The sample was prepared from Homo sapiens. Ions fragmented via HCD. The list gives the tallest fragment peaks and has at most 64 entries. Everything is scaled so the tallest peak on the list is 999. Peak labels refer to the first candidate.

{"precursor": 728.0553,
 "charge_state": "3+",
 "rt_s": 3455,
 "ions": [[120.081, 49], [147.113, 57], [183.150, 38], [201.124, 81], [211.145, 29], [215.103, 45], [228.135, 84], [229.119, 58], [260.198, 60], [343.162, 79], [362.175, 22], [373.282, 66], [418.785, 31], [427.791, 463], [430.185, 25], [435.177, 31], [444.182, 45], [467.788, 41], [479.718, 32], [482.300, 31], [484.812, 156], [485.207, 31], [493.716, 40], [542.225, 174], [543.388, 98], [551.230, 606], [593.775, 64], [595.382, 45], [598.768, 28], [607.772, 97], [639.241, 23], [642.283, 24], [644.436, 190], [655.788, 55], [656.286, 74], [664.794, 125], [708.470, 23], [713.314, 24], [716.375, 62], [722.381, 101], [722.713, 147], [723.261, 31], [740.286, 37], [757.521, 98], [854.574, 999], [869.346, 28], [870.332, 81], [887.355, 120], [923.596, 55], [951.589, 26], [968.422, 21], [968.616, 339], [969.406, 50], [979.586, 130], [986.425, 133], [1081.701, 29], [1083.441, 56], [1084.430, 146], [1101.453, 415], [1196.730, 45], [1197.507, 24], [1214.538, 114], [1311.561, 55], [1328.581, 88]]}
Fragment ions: 147.113 y1 +K; 260.198 y2 +L; 373.282 y3 +I; 543.388 y5 +GI; 644.436 y6 +T; 757.521 y7 +L; 854.574 y8 +P; 427.791 y8++; 968.616 y9 +N; 484.812 y9++; 1081.701 y10 +I; 1196.730 y11 +D; 639.241 b5; 740.286 b6 +T; 887.355 b7 +F; 444.182 b7++; 986.425 b8 +V; 493.716 b8++; 1101.453 b9 +D; 551.230 b9++; 1214.538 b10 +I; 607.772 b10++; 1328.581 b11 +N; 664.794 b11++; 713.314 b12++ +P; 418.785 y8-H2O++; 951.589 y9-NH3; 723.261 b6-NH3; 869.346 b7-H2O; 870.332 b7-NH3; 435.177 b7-H2O++; 968.422 b8-H2O; 969.406 b8-NH3; 485.207 b8-NH3++; 1083.441 b9-H2O; 1084.430 b9-NH3; 542.225 b9-H2O++; 1197.507 b10-NH3; 598.768 b10-H2O++; 1311.561 b11-NH3; 655.788 b11-H2O++; 656.286 b11-NH3++; 722.381 prec-NH3+++; 183.150 internal-PL-CO; 201.124 internal-DI-CO; 211.145 internal-PL; 215.103 internal-VD; 228.135 internal-IN; 229.119 internal-DI; 343.162 internal-DIN; 362.175 internal-FVD; 482.300 internal-PLTGI; 595.382 internal-PLTGII; 120.081 F immonium; 722.713 prec-NH3+++ isotope
Suggested sequence: QEDHETFVDINPLTGIILK, 0.99
Modifications: none
Share of listed intensity explained: 93%
Precursor neutral mass: 2181.144 Da
Order not fixed by the main ion series: Q1-E5, G15-I16